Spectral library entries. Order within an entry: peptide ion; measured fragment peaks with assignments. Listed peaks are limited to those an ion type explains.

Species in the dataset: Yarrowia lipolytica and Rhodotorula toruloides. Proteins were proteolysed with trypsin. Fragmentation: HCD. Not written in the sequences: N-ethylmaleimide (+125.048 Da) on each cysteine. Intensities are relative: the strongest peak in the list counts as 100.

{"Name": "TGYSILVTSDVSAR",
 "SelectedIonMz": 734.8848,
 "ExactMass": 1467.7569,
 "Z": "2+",
 "peak_list": [[947.51,100.0,"y9"],[834.43,71.3,"y8"],[1147.63,32.9,"y11"],[136.07,24.7,"immonium Y"],[1060.59,18.9,"y10"],[634.31,18.2,"y6"],[391.16,17.8,"b4-H2O"],[432.25,14.2,"y4"],[409.17,13.9,"b4"],[504.25,13.4,"b5-H2O"],[175.12,10.2,"y1"],[522.26,9.3,"b5"],[322.14,8.6,"b3"],[617.33,7.1,"b6-H2O"],[494.26,6.0,"a5"],[333.19,5.2,"y3"]]}
Probability correct: 0.99